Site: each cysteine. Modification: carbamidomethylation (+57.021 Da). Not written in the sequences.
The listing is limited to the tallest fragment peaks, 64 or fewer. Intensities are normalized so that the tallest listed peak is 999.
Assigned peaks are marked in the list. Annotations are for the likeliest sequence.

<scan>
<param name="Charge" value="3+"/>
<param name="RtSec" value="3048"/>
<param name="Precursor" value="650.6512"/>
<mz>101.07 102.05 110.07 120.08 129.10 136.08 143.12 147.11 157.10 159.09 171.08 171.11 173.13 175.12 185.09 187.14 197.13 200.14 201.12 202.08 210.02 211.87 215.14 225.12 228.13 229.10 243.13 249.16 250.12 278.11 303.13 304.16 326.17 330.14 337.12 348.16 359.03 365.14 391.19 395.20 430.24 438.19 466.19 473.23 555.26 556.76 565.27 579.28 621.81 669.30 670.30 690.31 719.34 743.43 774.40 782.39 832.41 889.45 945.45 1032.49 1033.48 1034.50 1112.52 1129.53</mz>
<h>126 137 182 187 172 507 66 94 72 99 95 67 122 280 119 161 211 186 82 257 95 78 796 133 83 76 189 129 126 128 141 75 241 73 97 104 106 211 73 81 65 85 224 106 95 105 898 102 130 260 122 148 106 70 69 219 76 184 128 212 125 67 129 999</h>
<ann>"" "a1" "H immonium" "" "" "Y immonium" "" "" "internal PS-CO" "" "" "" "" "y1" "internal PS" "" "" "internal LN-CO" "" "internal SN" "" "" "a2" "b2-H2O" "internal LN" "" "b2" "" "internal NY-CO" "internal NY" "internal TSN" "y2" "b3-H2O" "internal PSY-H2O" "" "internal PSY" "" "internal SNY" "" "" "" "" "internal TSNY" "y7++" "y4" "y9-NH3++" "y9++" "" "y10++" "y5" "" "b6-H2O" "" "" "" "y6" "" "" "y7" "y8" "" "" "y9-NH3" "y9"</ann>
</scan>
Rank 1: ELTSNYIPSYLNNHER - 99%
Modifications: none | Calculated monoisotopic mass: 1948.9279 Da | Matched intensity: 70% | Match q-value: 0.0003

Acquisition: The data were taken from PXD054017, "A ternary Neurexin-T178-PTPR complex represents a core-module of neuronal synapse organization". The study covers Mus musculus and Rattus norvegicus. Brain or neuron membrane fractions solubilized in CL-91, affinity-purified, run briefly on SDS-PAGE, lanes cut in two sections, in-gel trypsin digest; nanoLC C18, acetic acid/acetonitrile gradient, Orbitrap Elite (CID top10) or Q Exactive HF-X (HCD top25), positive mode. The proteins had been digested by trypsin.